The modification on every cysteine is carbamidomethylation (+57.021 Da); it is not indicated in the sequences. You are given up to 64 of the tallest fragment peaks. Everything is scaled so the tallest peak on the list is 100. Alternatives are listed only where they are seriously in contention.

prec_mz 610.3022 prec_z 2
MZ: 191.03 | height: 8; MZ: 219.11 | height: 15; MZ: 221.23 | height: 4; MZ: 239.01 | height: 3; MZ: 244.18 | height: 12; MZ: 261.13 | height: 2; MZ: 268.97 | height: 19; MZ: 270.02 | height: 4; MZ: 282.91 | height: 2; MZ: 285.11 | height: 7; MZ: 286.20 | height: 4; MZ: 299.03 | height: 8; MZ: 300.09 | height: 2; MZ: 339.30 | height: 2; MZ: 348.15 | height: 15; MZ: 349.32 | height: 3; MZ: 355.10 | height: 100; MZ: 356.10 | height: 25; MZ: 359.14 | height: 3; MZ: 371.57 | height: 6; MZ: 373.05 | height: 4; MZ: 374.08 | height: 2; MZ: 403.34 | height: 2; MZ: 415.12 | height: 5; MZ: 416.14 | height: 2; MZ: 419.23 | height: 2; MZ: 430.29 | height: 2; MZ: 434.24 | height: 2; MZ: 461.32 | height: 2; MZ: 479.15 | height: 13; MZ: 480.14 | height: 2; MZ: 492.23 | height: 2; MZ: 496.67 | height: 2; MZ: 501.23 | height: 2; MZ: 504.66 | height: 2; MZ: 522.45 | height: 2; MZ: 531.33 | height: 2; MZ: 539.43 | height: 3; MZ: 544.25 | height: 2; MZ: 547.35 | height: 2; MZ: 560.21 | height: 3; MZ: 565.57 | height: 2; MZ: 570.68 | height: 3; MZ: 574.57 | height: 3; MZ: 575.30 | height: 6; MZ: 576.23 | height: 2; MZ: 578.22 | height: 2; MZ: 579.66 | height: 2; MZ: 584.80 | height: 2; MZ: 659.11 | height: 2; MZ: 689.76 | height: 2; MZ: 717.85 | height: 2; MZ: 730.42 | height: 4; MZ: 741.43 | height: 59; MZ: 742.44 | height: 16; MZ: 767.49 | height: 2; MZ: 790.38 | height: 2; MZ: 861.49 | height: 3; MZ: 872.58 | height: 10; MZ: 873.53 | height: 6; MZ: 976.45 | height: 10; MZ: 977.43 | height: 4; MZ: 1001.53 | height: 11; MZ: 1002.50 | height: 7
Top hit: AFEMPLTADPK
Chance of being right: 99%
Mods: none; Error: -4.6 ppm; Backbone bonds with an ion: 7 of 10; Observed mass: 1218.590 Da; Residues whose order the peaks leave open: A1-F2, P5-L6, P10-K11
Fragment assignments: {"244.18": "y2", "359.14": "y3", "430.29": "y4", "531.33": "y5", "741.43": "y7", "872.58": "y8", "1001.53": "y9", "219.11": "b2", "348.15": "b3", "479.15": "b4", "790.38": "b7", "861.49": "b8", "976.45": "b9", "191.03": "a2", "480.14": "b4 13C", "742.44": "y7 13C", "873.53": "y8 13C", "977.43": "b9 13C", "1002.50": "y9 13C"}

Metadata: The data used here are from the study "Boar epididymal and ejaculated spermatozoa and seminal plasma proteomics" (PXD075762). The biological source of the sample is Sus scrofa domesticus. The study characterises the proteomes of boar epididymal spermatozoa, ejaculated spermatozoa and seminal plasma to identify seminal plasma proteins bound to ejaculated sperm. Pooled samples from several boars were separated by SDS-PAGE into 20 gel bands each, and each band was analysed by nanoLC-MS/MS, in technical triplicate for the sperm samples. The sample: strain: Pietrain; material: ejaculated spermatozoa; health: mature fertile; fraction: gel band 3; extract: SDS extraction, SDS-PAGE in-gel tryptic digest. For digestion, trypsin was used. Spectra were acquired by CID fragmentation; the instrument was LTQ Orbitrap Velos. Expect fragment mass errors of up to 0.5 m/z.